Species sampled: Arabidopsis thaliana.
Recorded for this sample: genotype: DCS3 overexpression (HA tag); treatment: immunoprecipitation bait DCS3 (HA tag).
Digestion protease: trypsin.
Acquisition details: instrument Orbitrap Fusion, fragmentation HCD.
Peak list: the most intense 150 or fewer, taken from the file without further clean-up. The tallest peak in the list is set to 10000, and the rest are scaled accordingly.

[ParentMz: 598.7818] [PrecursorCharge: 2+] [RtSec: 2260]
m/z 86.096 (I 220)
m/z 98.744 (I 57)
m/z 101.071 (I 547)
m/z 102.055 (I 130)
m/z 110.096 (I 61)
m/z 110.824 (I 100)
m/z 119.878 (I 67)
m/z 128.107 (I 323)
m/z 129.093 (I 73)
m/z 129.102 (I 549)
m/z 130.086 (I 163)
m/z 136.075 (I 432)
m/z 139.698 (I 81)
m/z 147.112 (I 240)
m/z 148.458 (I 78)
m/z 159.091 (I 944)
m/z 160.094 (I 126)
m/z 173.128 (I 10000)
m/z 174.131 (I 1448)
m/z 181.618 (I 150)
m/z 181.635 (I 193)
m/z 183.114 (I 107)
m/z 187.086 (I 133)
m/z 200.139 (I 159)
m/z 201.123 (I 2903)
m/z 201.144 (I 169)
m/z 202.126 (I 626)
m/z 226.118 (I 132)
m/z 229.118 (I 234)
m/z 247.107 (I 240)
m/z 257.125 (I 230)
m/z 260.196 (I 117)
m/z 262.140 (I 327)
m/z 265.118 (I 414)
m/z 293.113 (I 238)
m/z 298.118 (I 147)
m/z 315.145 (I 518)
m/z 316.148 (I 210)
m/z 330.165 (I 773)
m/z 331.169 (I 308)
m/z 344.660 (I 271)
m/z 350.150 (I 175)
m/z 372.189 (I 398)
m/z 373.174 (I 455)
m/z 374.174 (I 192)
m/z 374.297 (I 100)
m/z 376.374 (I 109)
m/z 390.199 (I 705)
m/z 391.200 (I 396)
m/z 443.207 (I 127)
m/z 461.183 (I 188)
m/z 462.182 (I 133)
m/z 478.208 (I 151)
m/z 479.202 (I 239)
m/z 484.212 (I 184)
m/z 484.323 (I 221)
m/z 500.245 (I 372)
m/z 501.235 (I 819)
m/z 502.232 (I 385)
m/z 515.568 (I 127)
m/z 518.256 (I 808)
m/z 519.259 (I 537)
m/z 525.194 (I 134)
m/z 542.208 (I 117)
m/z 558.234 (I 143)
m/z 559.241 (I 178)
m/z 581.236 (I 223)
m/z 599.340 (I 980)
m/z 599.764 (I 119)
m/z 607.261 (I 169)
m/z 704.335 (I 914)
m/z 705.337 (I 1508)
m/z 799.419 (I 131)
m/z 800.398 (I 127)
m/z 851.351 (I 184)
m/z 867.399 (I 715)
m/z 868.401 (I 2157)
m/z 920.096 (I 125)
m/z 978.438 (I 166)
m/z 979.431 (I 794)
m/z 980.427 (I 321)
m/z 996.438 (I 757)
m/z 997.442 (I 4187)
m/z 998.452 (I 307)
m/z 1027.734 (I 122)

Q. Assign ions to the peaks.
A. 101.07 [imm(Q)] | 102.06 [imm(E)] | 129.10 [y1-H2O] | 130.09 [y1-NH3] | 136.08 [imm(Y)] | 147.11 [y1] | 159.09 [imm(W)] | 160.09 [imm(W) 13C] | 173.13 [a2] | 174.13 [a2 13C] | 183.11 [b2-H2O] | 201.12 [b2] | 202.13 [b2 13C] | 229.12 [internal VE] | 257.13 [internal QQ] | 262.14 [y2] | 265.12 [internal EY-CO] | 293.11 [internal EY] | 315.15 [internal WQ] | 316.15 [internal WQ 13C] | 330.17 [b3] | 331.17 [b3 13C] | 350.15 [internal YW] | 372.19 [y3-H2O] | 373.17 [y3-NH3] | 374.17 [y3-NH3 13C] | 390.20 [y3] | 391.20 [y3 13C] | 443.21 [internal WQQ] | 478.21 [internal YWQ] | 500.25 [y4-H2O] | 501.24 [y4-NH3] | 518.26 [y4] | 519.26 [y4 13C] | 558.23 [internal WQQD] | 704.34 [y5] | 867.40 [y6] | 978.44 [y7-H2O] | 996.44 [y7]

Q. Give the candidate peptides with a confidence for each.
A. TVEYWQQDK (confidence 99%)

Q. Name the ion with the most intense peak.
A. m/z 173.128 is assigned as a2, that is, the first 2 residues (TV), charge 1+, minus CO.

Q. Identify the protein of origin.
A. YTH domain-containing protein ECT3 (ECT3, F4K1Z0), residues 336 to 344; number of other genes with the same peptide: 4.